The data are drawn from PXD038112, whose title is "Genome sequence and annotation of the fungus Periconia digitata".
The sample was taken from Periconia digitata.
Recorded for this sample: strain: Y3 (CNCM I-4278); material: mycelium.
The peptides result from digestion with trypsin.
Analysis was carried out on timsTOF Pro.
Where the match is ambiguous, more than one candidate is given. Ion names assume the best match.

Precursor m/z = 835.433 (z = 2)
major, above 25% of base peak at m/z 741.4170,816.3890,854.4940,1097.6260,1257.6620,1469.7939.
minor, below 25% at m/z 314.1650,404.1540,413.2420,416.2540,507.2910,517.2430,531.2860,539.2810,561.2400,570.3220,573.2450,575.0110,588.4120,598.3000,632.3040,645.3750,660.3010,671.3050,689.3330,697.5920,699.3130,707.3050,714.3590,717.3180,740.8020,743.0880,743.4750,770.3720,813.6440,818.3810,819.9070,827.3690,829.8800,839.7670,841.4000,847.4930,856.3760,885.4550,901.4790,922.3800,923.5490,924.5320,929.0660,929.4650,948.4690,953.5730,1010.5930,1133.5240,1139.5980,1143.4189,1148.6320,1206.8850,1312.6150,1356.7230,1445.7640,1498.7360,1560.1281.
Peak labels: 416.2540 -> y3; 531.2860 -> y4; 741.4170 -> y6; 854.4940 -> y7; 953.5730 -> y8; 1010.5930 -> y9; 1097.6260 -> y10; 1257.6620 -> y11; 1356.7230 -> y12; 1469.7939 -> y13; 314.1650 -> b3; 413.2420 -> b4; 660.3010 -> b6; 717.3180 -> b7; 816.3890 -> b8; 929.4650 -> b9; 1139.5980 -> b11; 699.3130 -> b7-H2O; 632.3040 -> a6; 901.4790 -> a9; 404.1540 -> int. VC(cam)SG
Peptide call: AELVC(cam)SGVLPIDQLR
Confidence: 0.90
Formula: C72H124N20O23S
Explained intensity: 63%
From protein: CP-type G domain-containing protein (PDIGIT_LOCUS6277, A0A9W4UD93)
Protein positions: 427-441
Taxon: Periconia digitata
Stretches of unproven order: A1-E2, P10-I11, Q13-R15